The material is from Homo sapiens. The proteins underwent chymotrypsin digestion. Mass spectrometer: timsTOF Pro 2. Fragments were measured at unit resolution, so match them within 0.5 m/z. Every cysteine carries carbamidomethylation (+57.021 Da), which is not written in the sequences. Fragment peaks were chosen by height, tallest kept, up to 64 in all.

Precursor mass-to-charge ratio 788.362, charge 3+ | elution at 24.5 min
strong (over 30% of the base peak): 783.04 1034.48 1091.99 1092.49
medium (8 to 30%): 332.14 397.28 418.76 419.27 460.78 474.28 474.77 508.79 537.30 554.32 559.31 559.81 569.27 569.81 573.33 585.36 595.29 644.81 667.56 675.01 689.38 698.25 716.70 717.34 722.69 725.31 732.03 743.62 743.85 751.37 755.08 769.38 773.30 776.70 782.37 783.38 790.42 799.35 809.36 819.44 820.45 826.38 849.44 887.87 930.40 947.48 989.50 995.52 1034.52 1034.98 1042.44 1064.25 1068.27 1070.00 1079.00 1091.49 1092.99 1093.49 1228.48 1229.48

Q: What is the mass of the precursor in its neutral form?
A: 2362.064 Da, where the mass equals 3 times (m/z − 1.00728).

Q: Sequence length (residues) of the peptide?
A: 20 residues.

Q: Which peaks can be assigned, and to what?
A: 397.28 is y3, 826.38 is y6, 1042.44 is y8, 1228.48 is y10, 773.30 is y13++, 585.36 is b5, 819.44 is b7, 947.48 is b8, 474.28 is b8++, 769.38 is b14++, 1034.98 is b18++, 1091.99 is b19++, 809.36 is y6-NH3, 782.37 is parent-H2O+++, 1229.48 is y10 M+1

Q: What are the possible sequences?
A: SIREVSFQSTGESEWKDTNY (confidence 0.99)

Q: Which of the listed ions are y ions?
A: y3, y6, y8, y10 and y13.

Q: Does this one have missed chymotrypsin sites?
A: The count is 2, after F7 and W15.

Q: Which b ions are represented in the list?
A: b5, b7, b8, b14, b18 and b19.

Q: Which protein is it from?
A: Complement component 1 Q subcomponent-binding protein, mitochondrial (C1QBP, Q07021), residues 205 to 224.